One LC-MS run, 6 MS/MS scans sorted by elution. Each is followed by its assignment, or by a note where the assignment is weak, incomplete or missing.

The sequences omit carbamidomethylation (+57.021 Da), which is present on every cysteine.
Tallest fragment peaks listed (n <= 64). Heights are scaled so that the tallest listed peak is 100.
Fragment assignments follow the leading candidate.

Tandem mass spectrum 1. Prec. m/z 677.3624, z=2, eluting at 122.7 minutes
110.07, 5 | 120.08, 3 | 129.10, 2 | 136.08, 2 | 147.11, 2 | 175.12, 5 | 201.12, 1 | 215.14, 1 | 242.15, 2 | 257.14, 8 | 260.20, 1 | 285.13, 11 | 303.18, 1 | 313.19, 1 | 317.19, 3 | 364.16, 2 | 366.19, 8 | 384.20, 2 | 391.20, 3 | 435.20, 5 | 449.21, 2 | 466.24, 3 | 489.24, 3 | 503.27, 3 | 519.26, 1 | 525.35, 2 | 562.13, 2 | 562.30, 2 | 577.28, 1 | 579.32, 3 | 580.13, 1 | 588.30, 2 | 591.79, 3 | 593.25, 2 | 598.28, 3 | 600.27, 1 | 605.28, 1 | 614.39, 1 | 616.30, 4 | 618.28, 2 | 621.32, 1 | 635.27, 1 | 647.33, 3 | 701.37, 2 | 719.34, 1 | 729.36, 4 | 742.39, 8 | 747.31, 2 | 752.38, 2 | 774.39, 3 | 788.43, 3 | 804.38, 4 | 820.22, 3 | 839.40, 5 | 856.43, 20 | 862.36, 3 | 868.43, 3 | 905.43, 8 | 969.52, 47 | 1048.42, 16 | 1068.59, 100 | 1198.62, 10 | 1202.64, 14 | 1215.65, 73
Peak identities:
ion	m/z
y1 +R	175.12
y2 +Q	303.18
y3 +Y	466.24
y4 +L	579.32
y5 +Y	742.39
y6 +N	856.43
y7 +L	969.52
y8 +V	1068.59
y9 +F	1215.65
b2 +HF	285.13
b3 +V	384.20
b6 +LNY	774.39
y3-NH3	449.21
y4-NH3	562.30
y6-NH3	839.40
y9-NH3	1198.62
b3-H2O	366.19
a2	257.14
immonium H	110.07
immonium F	120.08
immonium Y	136.08
Peptide candidates:
1) HFVLNYLYQR with an M+1 precursor: very high, 99%
PTMs: none
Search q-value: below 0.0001

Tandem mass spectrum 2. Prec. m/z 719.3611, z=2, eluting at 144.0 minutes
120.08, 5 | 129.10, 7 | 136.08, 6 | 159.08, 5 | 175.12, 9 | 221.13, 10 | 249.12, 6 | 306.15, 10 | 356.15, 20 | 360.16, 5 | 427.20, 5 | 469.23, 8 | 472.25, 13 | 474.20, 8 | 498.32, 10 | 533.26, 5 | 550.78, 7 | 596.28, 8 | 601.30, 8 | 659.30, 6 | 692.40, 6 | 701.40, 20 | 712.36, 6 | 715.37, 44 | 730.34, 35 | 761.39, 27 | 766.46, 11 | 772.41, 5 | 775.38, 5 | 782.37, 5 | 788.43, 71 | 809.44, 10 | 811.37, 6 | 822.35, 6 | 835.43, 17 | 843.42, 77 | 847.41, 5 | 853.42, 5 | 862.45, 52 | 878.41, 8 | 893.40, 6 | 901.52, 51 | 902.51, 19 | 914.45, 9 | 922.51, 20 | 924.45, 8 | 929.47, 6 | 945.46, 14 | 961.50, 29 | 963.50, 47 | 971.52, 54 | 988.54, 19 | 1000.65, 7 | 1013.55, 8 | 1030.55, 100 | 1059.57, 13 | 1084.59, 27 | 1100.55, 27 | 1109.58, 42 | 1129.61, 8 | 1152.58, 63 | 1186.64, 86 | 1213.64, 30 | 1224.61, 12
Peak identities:
ion	m/z
y1 +R	175.12
y7	715.37
y8 +F	862.45
y9 +V	961.50
b4	474.20
y6-NH3	601.30
y9-H2O(2+)	472.25
immonium F	120.08
Peptide candidates:
1) NPDFVFPGGESLR with an M+3 precursor: moderate, 65%

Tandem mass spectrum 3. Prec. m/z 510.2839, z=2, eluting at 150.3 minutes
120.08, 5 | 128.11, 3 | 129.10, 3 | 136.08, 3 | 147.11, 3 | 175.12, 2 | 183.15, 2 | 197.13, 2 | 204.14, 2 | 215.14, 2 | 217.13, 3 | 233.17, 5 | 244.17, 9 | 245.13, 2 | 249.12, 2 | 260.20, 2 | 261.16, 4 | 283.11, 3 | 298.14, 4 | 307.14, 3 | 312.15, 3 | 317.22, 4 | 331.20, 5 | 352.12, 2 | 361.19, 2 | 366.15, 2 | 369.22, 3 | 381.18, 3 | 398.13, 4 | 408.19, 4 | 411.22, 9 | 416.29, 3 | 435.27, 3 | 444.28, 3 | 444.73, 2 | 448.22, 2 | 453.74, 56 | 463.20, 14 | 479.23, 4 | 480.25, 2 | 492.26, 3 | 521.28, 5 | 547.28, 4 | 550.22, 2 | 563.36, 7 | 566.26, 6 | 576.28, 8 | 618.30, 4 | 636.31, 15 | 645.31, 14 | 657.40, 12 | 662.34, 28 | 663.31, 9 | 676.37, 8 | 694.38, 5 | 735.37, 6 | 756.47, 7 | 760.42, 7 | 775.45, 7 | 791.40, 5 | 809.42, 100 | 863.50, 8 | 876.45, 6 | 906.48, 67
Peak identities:
ion	m/z
y1 +K	147.11
y2 +P	244.17
y3 +S	331.20
y4 +L	444.28
y6 +FW(diox)	809.42
y7 +P	906.48
y7(2+)	453.74
b4	576.28
y1-H2O	129.10
y7-H2O(2+)	444.73
a2	183.15
internal PF-CO	217.13
internal PF	245.13
internal FW(diox)	366.15
internal PFW(diox)	463.20
internal FW(diox)L	479.23
internal FW(diox)LS	566.26
immonium F	120.08
Peptide candidates:
1) LPFW(diox)LSPK: high, 90%
PTMs: dioxidation on W4
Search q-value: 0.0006

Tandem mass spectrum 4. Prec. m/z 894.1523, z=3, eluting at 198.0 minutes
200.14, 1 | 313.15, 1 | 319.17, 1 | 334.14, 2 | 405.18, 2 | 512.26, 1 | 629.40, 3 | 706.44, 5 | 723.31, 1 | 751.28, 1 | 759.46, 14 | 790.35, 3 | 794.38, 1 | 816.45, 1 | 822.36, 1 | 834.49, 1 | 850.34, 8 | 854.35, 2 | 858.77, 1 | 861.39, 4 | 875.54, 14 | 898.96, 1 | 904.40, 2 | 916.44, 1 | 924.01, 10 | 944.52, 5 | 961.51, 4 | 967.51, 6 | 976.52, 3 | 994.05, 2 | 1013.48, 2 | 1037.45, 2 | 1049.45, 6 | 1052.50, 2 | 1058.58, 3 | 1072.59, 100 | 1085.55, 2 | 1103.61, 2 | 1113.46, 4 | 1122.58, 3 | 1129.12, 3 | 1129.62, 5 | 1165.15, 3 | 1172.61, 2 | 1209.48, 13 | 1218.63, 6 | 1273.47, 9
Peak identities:
ion	m/z
y7	916.44
y8 +P	1013.48
y16(2+)	924.01
y17(2+) +S	967.51
y19(2+) +PL	1072.59
y20(2+) +L	1129.12
b3-H2O	334.14
b4-H2O	405.18
y20(2+)+i	1129.62
Peptide candidates:
1) SYTALPLSPSLRPIVAPPENIQCR with an M+1 precursor: high, 90%
PTMs: only the fixed ones
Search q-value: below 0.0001

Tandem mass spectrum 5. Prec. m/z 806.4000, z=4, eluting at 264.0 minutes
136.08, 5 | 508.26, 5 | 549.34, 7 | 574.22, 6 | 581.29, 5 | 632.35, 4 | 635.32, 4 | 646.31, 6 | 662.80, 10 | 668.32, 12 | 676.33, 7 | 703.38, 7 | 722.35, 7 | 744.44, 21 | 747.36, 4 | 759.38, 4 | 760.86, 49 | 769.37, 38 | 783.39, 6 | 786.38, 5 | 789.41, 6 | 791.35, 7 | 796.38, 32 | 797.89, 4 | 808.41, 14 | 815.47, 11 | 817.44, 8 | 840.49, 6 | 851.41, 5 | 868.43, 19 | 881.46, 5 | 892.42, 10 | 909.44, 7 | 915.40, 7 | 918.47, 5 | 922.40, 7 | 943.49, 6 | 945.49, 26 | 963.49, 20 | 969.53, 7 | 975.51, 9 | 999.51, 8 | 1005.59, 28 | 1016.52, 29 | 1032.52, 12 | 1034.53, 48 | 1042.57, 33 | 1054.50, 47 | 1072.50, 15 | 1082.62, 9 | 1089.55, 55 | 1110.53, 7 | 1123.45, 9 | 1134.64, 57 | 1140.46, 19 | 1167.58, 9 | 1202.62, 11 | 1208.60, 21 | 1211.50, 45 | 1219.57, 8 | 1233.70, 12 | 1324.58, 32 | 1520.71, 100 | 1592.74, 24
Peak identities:
ion	m/z
y5	676.33
y6 +D	791.35
y7 +M	922.40
y8 +W(diox)	1140.46
y9 +A	1211.50
y10 +L	1324.58
y10(2+)	662.80
y12 +PV	1520.71
y12(2+)	760.86
y13(2+) +A	796.38
b7	722.35
b9 +LQ	963.49
b10 +A	1034.53
y8-NH3	1123.45
b9-H2O	945.49
b10-H2O	1016.52
internal PVHGLQ	632.35
Peptide candidates:
1) ETTPVHGLQAPSSAAAIAPVLAW(diox)MDEEDRK: low, 40%

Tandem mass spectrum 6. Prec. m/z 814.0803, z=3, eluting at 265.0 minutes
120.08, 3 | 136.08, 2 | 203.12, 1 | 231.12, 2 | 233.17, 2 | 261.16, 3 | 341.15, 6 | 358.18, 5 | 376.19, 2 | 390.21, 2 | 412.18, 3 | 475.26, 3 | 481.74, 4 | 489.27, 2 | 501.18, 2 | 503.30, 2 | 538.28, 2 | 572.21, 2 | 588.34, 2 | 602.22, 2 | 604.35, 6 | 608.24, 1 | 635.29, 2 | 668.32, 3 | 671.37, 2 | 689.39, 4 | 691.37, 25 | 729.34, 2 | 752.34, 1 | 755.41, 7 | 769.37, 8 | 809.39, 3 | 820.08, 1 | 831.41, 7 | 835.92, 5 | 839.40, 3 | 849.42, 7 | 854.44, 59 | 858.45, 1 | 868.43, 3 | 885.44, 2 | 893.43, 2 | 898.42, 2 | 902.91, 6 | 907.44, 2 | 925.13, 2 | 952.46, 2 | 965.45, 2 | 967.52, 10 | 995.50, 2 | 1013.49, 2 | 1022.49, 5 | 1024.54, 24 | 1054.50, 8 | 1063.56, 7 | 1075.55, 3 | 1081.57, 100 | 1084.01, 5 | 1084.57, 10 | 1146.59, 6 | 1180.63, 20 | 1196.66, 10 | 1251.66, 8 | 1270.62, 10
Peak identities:
ion	m/z
y3 +NTR	390.21
y4 +L	503.30
y5 +T	604.35
y6 +S	691.37
y7 +Y	854.44
y8 +I	967.52
y9 +G	1024.54
y10 +G	1081.57
y11 +V	1180.63
y12 +A	1251.66
b2 +FL	261.16
b4 +VD	475.26
b5 +I	588.34
b6 +T	689.39
b7 +C	849.42
y10-H2O	1063.56
b6-H2O	671.37
b7-H2O	831.41
a2	233.17
internal PQD	341.15
internal PQDA	412.18
internal CPQD	501.18
immonium F	120.08
immonium Y	136.08
Peptide candidates:
1) FLVDITCPQDAVGGIYSTLNTR: very high, 98%
PTMs: only the fixed ones
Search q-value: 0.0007

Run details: The study covers Homo sapiens and Toxoplasma gondii RH. Sample conditions: strain: RH AP2XII-1 mAID / AP2XI-2 mAID; material: infected human foreskin fibroblast cells; genotype: AP2XII-1 and AP2XI-2 conditional double knockdown (auxin-inducible degron); treatment: indole-3-acetic acid (AP2 depletion); time: 48 h; medium: DMEM with 10% fetal bovine serum. Protease for the digest: trypsin. Run on Q Exactive HF.